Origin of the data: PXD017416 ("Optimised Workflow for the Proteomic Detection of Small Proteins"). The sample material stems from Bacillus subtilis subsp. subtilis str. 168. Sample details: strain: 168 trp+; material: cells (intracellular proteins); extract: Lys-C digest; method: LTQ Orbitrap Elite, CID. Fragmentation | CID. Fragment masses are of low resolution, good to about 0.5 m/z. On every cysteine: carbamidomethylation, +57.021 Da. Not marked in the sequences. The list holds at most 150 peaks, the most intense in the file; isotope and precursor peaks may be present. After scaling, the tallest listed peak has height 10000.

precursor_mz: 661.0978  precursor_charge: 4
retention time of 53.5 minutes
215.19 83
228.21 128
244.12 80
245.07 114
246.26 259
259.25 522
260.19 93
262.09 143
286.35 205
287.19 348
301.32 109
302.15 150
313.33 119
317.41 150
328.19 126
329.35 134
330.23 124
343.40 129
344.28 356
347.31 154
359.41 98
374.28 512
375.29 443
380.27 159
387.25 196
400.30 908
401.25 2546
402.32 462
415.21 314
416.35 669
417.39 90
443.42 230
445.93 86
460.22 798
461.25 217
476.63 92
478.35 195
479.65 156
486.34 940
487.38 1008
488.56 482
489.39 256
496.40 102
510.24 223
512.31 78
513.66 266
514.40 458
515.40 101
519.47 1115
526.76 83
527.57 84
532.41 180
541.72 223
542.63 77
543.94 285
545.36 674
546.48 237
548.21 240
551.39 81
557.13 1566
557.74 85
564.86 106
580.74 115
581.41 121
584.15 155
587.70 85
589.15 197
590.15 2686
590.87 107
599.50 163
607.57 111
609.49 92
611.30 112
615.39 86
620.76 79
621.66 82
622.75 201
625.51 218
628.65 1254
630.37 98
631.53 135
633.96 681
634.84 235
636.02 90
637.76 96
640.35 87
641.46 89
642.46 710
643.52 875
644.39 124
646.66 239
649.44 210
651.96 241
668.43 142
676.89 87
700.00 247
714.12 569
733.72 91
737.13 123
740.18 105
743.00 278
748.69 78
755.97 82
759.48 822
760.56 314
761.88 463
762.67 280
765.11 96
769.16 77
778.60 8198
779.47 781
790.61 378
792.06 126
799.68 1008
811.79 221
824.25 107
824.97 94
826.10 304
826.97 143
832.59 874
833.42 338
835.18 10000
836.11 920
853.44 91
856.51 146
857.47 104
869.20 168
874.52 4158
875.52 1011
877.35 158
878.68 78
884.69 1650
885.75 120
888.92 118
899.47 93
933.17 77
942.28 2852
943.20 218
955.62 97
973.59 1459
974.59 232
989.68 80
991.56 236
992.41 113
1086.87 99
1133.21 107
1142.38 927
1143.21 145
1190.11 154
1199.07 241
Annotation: none made
Likeliest peptide: not identified